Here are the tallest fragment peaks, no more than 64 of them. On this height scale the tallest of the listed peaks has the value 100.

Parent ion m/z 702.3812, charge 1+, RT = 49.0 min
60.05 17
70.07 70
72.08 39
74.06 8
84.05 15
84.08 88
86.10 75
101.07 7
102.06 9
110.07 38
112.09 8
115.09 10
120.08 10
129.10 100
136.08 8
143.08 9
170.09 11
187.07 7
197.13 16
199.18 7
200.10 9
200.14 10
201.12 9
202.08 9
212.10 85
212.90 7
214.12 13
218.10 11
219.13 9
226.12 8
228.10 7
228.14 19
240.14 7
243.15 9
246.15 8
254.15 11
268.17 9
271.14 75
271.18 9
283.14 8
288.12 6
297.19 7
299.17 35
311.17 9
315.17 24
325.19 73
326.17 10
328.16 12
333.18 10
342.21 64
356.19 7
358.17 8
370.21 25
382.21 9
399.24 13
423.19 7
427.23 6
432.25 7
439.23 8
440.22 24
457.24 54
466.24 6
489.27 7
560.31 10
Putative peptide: AAAGVGGSL
How sure: 99%
Modified residues: none; Backbone bonds with an ion: 6 of 8; Protein's organism: Homo sapiens; Observed mass: 701.374 Da; Order taken from the database: S8-L9
Ions assigned: 219.13: y2, 333.18: y4, 432.25: y5, 489.27: y6, 560.31: y7, 143.08: b2, 214.12: b3, 271.14: b4, 370.21: b5, 427.23: b6, 201.12: y2-H2O, 315.17: y4-H2O, 466.24: b7-H2O, 115.09: a2, 243.15: a4, 342.21: a5, 399.24: a6, 200.10: internal AAG, 202.08: internal GGS, 228.14: internal AGV, 299.17: internal AAGV, 60.05: imm S, 72.08: imm V, 86.10: imm L/I

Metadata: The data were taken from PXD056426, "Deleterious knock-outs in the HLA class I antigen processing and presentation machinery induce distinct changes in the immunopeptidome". The sample material stems from Homo sapiens. Experimental condition: strain: HAP1; material: cultured cells; extract: HLA class I immunopeptides (W6/32 immunoprecipitation). The peptides under study were measured in the absence of a protease digestion step. Recorded with HCD fragmentation (instrument: Q Exactive HF).